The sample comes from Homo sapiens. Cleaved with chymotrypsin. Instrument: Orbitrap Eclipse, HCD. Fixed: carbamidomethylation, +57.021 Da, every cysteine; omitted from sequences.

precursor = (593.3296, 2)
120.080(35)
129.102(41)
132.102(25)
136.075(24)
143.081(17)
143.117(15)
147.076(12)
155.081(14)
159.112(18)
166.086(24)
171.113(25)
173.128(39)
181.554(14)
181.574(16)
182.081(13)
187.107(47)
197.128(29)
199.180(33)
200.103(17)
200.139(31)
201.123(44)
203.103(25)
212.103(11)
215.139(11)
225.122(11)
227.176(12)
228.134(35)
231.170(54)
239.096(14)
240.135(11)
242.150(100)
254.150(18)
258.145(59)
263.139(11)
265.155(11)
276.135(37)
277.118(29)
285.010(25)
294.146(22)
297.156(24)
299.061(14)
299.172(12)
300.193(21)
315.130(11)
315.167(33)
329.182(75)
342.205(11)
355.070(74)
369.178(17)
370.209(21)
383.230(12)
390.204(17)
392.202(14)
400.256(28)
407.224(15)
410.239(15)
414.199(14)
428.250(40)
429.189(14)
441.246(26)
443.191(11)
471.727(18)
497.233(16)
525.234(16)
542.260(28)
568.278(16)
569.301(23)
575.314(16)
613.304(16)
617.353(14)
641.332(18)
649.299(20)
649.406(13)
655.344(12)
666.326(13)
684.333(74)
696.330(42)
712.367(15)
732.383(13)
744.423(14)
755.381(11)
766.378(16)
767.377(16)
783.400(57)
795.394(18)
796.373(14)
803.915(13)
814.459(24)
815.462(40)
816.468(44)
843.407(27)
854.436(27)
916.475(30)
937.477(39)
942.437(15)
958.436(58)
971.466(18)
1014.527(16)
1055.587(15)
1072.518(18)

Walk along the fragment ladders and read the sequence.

With a charge of 2+, the precursor at m/z 593.3296 amounts to 1184.645 Da as a neutral molecule.

The y series is read from the C-terminus and starts from water plus a proton (19.018):
y1 132.102: +113.084 = L/I
y2 231.170: +99.068 = V
y(n) 617.353: +386.183 = an unread stretch
Intact peptide (MH+) less the final y ion: 568.30 = an unread stretch

b fragments, read from the N-terminus, starting with one proton (1.007):
b2 143.081: +142.074 = perhaps A + A
b3 242.150: +99.069 = V
b4 370.209: +128.059 = Q
b5 441.246: +71.037 = A
b6 569.301: +128.055 = Q
b7 684.333: +115.032 = D
b8 783.400: +99.067 = V
b9 854.436: +71.036 = A
Beyond the last b ion, up to the whole peptide (MH+, less water): 313.21 = an unread stretch

Between the cleavages of b 854.436 and y 231.170, by the precursor mass: 101.05 = T

So far the sequence reads {142.074}VQAQDVATVL, with masses in place of the unread parts. Any L could be I.

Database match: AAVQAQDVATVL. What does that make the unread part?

AA accounts for the 142.074 gap (calc. 142.074).
The peptide's calculated mass is 1184.640 Da.

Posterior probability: 0.99
Ion assignments:
- 132.102: y1
- 143.081: b2
- 231.170: y2
- 242.150: b3
- 299.172: internal-AVQ
- 315.130: internal-AQD
- 370.209: b4
- 414.199: internal-AQDV
- 441.246: b5
- 443.191: internal-QAQD
- 569.301: b6
- 617.353: y6
- 666.326: b7-H2O
- 684.333: b7
- 766.378: b8-NH3
- 783.400: b8
- 854.436: b9
- 937.477: b10-H2O